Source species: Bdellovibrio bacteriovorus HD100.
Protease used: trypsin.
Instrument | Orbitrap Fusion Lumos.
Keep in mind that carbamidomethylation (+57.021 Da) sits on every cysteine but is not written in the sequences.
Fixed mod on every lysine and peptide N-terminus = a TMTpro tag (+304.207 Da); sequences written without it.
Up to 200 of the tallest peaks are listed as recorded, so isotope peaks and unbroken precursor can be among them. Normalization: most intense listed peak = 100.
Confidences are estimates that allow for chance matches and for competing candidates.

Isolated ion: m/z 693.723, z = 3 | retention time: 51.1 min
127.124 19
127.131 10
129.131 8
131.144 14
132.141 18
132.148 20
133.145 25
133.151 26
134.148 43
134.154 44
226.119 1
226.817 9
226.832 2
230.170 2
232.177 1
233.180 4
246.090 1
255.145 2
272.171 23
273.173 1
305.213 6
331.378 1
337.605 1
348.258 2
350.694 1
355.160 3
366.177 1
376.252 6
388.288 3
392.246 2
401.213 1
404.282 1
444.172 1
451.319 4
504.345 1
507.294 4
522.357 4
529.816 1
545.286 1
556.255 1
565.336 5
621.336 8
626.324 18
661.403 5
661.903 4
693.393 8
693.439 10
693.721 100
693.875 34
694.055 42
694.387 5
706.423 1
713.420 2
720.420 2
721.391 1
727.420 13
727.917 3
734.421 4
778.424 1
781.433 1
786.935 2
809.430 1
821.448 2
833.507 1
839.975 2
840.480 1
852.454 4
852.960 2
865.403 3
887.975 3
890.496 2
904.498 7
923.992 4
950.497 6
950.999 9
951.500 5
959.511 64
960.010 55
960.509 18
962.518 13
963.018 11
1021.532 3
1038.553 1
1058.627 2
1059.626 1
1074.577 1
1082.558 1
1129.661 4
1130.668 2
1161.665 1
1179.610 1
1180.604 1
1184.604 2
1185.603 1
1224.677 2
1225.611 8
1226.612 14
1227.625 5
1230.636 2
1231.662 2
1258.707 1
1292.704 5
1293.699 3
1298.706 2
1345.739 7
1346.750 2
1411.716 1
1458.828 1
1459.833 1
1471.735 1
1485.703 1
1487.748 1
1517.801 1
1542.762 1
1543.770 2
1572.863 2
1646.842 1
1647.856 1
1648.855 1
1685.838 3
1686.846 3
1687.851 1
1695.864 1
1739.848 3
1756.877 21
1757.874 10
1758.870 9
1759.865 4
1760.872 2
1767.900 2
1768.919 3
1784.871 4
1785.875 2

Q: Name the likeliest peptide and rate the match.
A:
  AMNISEAKPQEPR 0.99

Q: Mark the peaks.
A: 127.124 = reporter, 127.131 = reporter, 129.131 = reporter, 131.144 = reporter, 132.141 = reporter, 132.148 = reporter, 133.145 = reporter, 133.151 = reporter, 134.148 = reporter, 134.154 = reporter, 255.145 = y2-NH3, 272.171 = y2, 273.173 = y2 isotope, 305.213 = intact tag, 348.258 = a1, 355.160 = internal PQE, 376.252 = b1, 401.213 = y3, 507.294 = b2, 529.816 = y6 2+, 565.336 = y7 2+, 621.336 = b3, 626.324 = y5, 693.721 = precursor 3+, 694.055 = precursor 3+ isotope, 694.387 = precursor 3+ 2nd isotope, 706.423 = a4, 720.420 = internal SEAK, 727.420 = b8 2+, 727.917 = b8 2+ isotope, 734.421 = b4, 778.424 = y11-NH3 2+, 786.935 = y11 2+, 821.448 = b5, 839.975 = b10 2+, 840.480 = b10 2+ isotope, 852.454 = y12 2+, 852.960 = y12 2+ isotope, 904.498 = b11 2+, 950.497 = b6, 951.500 = b6 isotope, 1021.532 = b7, 1058.627 = y6, 1059.626 = y6 isotope, 1129.661 = y7, 1130.668 = y7 isotope, 1258.707 = y8, 1345.739 = y9, 1346.750 = y9 isotope, 1458.828 = y10, 1459.833 = y10 isotope, 1572.863 = y11

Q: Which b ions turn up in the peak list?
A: b1, b2, b3, b4, b5, b6, b7, b8, b10 and b11.

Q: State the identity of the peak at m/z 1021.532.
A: m/z: 1021.532 | Ion: b7 | Description: the first 7 residues (AMNISEA), charge 1+